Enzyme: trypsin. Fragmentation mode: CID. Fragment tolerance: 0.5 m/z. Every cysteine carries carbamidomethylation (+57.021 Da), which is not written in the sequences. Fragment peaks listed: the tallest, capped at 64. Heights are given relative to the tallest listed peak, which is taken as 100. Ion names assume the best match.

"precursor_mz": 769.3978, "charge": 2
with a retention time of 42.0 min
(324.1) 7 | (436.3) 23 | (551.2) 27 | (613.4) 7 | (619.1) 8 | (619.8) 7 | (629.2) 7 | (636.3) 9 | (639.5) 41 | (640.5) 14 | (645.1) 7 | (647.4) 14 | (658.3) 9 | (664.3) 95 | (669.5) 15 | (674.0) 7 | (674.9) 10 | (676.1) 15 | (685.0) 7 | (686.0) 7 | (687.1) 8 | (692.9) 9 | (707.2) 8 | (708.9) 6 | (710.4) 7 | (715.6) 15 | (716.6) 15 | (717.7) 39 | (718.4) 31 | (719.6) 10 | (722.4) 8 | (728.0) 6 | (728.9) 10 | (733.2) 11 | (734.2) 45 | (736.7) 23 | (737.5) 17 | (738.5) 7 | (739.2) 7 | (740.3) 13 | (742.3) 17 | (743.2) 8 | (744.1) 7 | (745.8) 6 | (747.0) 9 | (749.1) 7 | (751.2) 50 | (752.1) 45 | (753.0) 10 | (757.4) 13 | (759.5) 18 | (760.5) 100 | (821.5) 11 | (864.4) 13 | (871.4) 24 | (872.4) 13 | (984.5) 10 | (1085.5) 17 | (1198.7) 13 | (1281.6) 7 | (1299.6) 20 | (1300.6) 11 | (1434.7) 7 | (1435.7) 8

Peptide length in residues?
Residue count: 13.

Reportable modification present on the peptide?
No reportable modification.

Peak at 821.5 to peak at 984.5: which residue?
The observed gap, 163.0, agrees with the residue mass of tyrosine (Y), 163.1.

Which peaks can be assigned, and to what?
{"y6": 658.3, "y7 +Y": 821.5, "y8 +Y": 984.5, "y9 +T": 1085.5, "y10 +L": 1198.7, "y11 +T": 1299.6, "y11-18": 1281.6, "prec-18(2+)": 760.5, "y11+i": 1300.6}

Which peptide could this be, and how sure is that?
THTLTYYPTEALK
Conf.: 99%

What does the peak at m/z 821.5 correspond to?
m/z 821.5 is due to y7, that is, the last 7 residues (YPTEALK), charge 1+.